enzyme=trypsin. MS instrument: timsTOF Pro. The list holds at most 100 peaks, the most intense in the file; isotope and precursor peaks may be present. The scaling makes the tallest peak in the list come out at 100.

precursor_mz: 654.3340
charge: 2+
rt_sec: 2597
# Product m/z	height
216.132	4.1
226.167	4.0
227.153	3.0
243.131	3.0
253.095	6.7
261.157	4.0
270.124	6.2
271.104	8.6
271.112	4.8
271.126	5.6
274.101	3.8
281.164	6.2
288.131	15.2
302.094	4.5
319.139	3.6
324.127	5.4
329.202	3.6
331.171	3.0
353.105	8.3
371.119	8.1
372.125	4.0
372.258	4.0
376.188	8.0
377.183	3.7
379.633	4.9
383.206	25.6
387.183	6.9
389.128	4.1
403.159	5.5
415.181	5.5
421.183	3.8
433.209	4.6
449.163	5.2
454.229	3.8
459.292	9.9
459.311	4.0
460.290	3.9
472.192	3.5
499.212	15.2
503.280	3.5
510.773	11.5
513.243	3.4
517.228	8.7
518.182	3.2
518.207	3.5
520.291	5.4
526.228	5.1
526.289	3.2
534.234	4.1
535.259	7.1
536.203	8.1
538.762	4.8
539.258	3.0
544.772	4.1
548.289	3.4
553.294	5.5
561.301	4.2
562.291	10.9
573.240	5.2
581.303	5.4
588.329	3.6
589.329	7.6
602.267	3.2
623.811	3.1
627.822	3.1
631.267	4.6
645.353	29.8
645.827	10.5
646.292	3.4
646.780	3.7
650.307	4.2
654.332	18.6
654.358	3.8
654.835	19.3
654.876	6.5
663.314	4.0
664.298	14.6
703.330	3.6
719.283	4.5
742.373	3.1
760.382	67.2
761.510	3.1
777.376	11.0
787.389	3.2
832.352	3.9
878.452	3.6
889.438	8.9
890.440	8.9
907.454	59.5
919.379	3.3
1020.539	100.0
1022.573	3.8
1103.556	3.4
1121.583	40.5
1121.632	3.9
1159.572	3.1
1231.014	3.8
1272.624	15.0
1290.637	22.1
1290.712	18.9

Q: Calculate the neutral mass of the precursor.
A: It comes to 1306.653 Da, via (m/z − 1.00728) × 2.

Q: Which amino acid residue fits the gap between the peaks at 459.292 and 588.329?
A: Spacing 129.037 -> glutamate (E), residue mass 129.043.

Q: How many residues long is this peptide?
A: The peptide is 11 residues long.

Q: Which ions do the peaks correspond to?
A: 216.132 (internal SK) | 270.124 (b2-H2O) | 274.101 (internal GES) | 288.131 (b2) | 372.258 (y3) | 376.188 (internal LFD) | 383.206 (b3-H2O) | 389.128 (internal DGES) | 433.209 (internal LFDG) | 449.163 (internal FDGE) | 454.229 (y8 2+) | 459.292 (y4) | 510.773 (y9 2+) | 520.291 (a4) | 548.289 (b4) | 561.301 (y10 2+) | 588.329 (y5) | 645.353 (y6) | 645.827 (precursor-NH3 2+) | 654.332 (precursor 2+) | 654.835 (precursor 2+ isotope) | 663.314 (b5) | 742.373 (y7-H2O) | 760.382 (y7) | 889.438 (y8-H2O) | 890.440 (y8-NH3) | 907.454 (y8) | 1020.539 (y9) | 1103.556 (y10-H2O) | 1121.583 (y10)

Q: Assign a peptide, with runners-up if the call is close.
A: WTLFDGESKPK
Match probability: 99%

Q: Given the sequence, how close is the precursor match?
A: The calculated value is m/z 654.3352, and the resulting error is -1.8 ppm.

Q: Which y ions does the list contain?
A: y3, y4, y5, y6, y7, y8, y9 and y10.

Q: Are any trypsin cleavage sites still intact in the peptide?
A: There are none.